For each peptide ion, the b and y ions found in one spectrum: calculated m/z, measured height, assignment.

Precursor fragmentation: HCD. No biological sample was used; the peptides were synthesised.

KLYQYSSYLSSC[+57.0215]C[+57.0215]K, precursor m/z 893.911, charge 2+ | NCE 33
147.113	10	y1
242.186	20	b2
307.143	53	y2
405.250	20	b3
467.174	47	y3
533.308	8	b4
554.206	58	y4
617.311	2	b10^2+
641.238	100	y5
696.372	11	b5
754.322	47	y6
783.404	5	b6
870.436	8	b7
917.386	32	y7
1004.418	44	y8
1033.499	14	b8
1091.450	89	y9
1146.583	14	b9
1233.615	7	b10
1254.513	85	y10
1320.647	4	b11
1382.572	30	y11
1545.635	56	y12
1658.719	18	y13

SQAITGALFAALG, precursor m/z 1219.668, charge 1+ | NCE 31
216.098	18	b2
287.135	72	b3
400.219	25	b4
501.267	19	b5
629.325	100	b7
742.409	51	b8
889.478	28	b9
960.515	38	b10
1031.552	28	b11

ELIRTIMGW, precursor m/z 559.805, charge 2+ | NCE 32
205.097	96	y1
243.134	10	b2
262.119	100	y2
393.159	8	y3
512.319	6	b4
613.367	10	b5
726.451	27	b6
763.392	21	y6
857.491	71	b7
876.476	41	y7
914.513	59	b8
989.560	4	y8

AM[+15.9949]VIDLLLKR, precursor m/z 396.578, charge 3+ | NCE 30
175.119	32	y1
208.653	7	y3^2+
219.080	27	b2
265.195	9	y4^2+
303.214	31	y2
318.148	13	b3
321.737	35	y5^2+
379.250	18	y6^2+
416.298	84	y3
431.232	2	b4
435.792	40	y7^2+
485.326	21	y8^2+
529.382	42	y4
546.259	5	b5
558.844	4	y9^2+
642.466	30	y5
757.493	100	y6
870.577	27	y7

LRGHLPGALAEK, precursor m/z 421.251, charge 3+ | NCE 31
147.113	12	y1
232.640	17	b4^2+
270.192	2	b2
276.155	6	y2
289.182	6	b5^2+
327.214	2	b3
343.198	57	y7^2+
347.193	10	y3
366.219	7	b7^2+
401.738	14	b8^2+
458.280	5	b9^2+
460.277	6	y4
464.273	100	b4
493.798	1	b10^2+
531.314	8	y5
577.357	34	b5
588.335	33	y6
685.388	43	y7
802.468	3	b8

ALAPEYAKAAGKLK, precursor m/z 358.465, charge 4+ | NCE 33
147.113	60	y1
185.128	100	b2
223.160	1	y4^2+
256.166	9	b3
258.679	11	y5^2+
260.197	43	y2
294.197	14	y6^2+
358.245	19	y7^2+
388.292	8	y3
392.564	76	y11^3+
393.763	16	y8^2+
445.313	42	y4
458.250	2	b9^2+
475.295	36	y9^2+
516.350	57	y5
539.816	33	y10^2+
587.388	70	y6
588.343	25	y11^2+
623.861	1	y12^2+
715.482	20	y7
786.520	18	y8
949.583	14	y9
1078.625	5	y10

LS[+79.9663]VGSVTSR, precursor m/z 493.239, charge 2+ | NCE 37
175.119	16	y1
262.151	6	y2
281.090	5	b2
363.199	20	y3
462.267	16	y4
549.299	19	y5
606.321	100	y6
705.389	20	y7

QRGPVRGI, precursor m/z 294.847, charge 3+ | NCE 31
132.102	10	y1
143.087	3	b2^2+
171.598	3	b3^2+
189.123	10	y2
271.176	13	y5^2+
285.167	6	b2
299.687	3	y6^2+
342.188	19	b3
345.224	100	y3
376.220	30	b7^2+
377.738	19	y7^2+
444.293	81	y4
538.310	11	b5
541.346	19	y5
598.367	38	y6

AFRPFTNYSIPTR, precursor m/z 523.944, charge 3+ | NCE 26
175.119	5	y1
187.113	12	y3^2+
219.113	2	b2
243.655	2	y4^2+
276.167	2	y2
360.695	3	b6^2+
368.703	2	y6^2+
373.219	100	y3
375.214	6	b3
417.716	7	b7^2+
476.248	1	y8^2+
486.303	26	y4
499.248	13	b8^2+
542.764	8	b9^2+
573.336	59	y5
598.309	2	y10^2+
619.335	7	b5
676.359	6	y11^2+
720.383	9	b6
736.399	14	y6
749.894	2	y12^2+
834.426	33	b7
850.442	4	y7
997.489	5	b8
1084.521	8	b9
1197.605	2	b10

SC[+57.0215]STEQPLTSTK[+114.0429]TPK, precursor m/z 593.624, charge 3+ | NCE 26
147.113	8	y1
244.166	12	y2
248.070	45	b2
294.179	3	y4^2+
335.102	5	b3
344.703	3	y5^2+
345.213	7	y3
388.219	4	y6^2+
438.743	9	y7^2+
543.811	33	y9^2+
565.192	12	b5
587.351	7	y4
607.841	6	y10^2+
672.362	7	y11^2+
688.399	16	y5
693.251	56	b6
722.886	11	y12^2+
766.402	56	y13^2+
768.354	6	b13^2+
775.431	52	y6
790.304	15	b7
876.479	100	y7
903.388	9	b8
989.563	7	y8
1086.615	39	y9

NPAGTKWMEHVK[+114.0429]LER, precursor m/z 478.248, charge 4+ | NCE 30
175.119	25	y1
212.103	16	b2
283.140	5	b3
304.162	12	y2
379.730	23	y5^2+
417.246	30	y3
447.896	5	y9^3+
448.259	35	y6^2+
490.594	13	y10^3+
512.780	28	y7^2+
524.277	13	y11^3+
543.284	46	y12^3+
566.963	100	y13^3+
569.304	11	b6
578.301	92	y8^2+
599.314	72	y14^3+
659.383	37	y4
671.340	76	y9^2+
735.388	11	y10^2+
758.452	22	y5
814.422	12	y12^2+
849.941	9	y13^2+
895.511	7	y6
1024.553	4	y7

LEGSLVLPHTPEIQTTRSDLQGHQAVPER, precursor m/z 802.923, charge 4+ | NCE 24
243.134	12	b2
599.340	12	b6
712.424	12	b7
755.052	6	y20^3+
800.739	19	y21^3+
833.090	100	y22^3+
870.784	31	y23^3+
903.803	25	b25^3+
941.502	6	y25^3+
989.520	25	y27^3+
1081.551	12	y19^2+
1249.628	6	y11

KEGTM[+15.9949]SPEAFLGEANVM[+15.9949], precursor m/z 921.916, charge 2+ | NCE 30
166.053	87	y1
258.145	3	b2
265.122	100	y2
315.166	5	b3
379.165	26	y3
416.214	4	b4
438.692	1	b8^2+
450.202	19	y4
474.211	5	b9^2+
547.745	11	b10^2+
563.249	9	b5
579.244	3	y5
604.287	10	b11^2+
632.798	12	b12^2+
636.266	13	y6
650.281	18	b6
697.319	19	b13^2+
732.837	13	b14^2+
749.350	13	y7
789.859	9	b15^2+
839.393	30	b16^2+
876.377	13	b8
896.418	5	y8
947.414	30	b9
1094.482	43	b10
1193.551	4	y11
1207.566	42	b11
1264.588	9	b12
1393.630	9	b13
1464.667	5	b14

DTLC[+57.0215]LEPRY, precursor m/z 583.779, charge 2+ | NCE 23
182.081	3	y1
217.082	22	b2
330.166	12	b3
338.182	4	y2
419.200	20	y6^2+
435.235	65	y3
475.742	62	y7^2+
490.197	23	b4
493.242	3	b8^2+
526.266	3	y8^2+
564.278	53	y4
603.281	12	b5
677.362	72	y5
732.323	15	b6
837.392	100	y6
950.476	24	y7
985.477	1	b8